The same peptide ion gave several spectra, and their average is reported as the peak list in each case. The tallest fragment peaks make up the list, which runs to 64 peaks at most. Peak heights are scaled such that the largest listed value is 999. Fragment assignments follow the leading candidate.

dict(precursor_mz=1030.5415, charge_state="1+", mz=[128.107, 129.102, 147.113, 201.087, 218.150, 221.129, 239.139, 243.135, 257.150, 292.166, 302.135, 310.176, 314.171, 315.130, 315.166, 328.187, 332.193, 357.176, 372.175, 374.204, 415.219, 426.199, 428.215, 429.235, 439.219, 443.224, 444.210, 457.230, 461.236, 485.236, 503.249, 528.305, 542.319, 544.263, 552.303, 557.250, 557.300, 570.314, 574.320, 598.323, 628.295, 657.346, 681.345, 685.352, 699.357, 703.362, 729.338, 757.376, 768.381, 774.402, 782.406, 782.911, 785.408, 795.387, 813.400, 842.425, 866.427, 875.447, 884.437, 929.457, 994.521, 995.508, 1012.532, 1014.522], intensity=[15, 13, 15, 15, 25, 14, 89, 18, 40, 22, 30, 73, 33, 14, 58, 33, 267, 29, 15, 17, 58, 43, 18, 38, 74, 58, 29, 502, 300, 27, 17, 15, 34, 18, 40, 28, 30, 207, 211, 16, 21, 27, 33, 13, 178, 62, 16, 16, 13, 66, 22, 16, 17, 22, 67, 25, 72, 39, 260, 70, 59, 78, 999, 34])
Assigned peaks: y1 +K at 147.113; y2 +A at 218.150; y3 +N at 332.193; y4 +E at 461.236; y5 +I at 574.320; y6 +E at 703.362; y7 +A at 774.402; y8 +T at 875.447; b2 +[+42.0106]-LT at 257.150; b3 +A at 328.187; b4 +E at 457.230; b5 +I at 570.314; b6 +E at 699.357; b7 +N at 813.400; b8 +A at 884.437; y1-H2O at 129.102; y4-H2O at 443.224; y4-NH3 at 444.210; y6-H2O at 685.352; y7-NH3 at 757.376; b4-H2O at 439.219; b5-H2O at 552.303; b6-H2O at 681.345; b7-H2O at 795.387; b8-H2O at 866.427; a1 at 128.107; a4 at 429.235; a5 at 542.319; a7 at 785.408; precursor-H2O at 1012.532; int(AE) at 201.087; int(EI) at 243.135; int(TAE) at 302.135; int(AEI) at 314.171; int(ENA) at 315.130; int(IEN) at 357.176; int(EIE) at 372.175; int(TAEI) at 415.219; int(IENA) at 428.215
Candidates:
- [+42.0106]-LTAEIENAK	99%
Mods: acetylation on the N-terminus; Chemical formula: C44H75N11O17; Matched intensity: 82%; Taxon: Homo sapiens; Residues whose order the peaks leave open: none

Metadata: Taxon: Homo sapiens. Fragmented by HCD.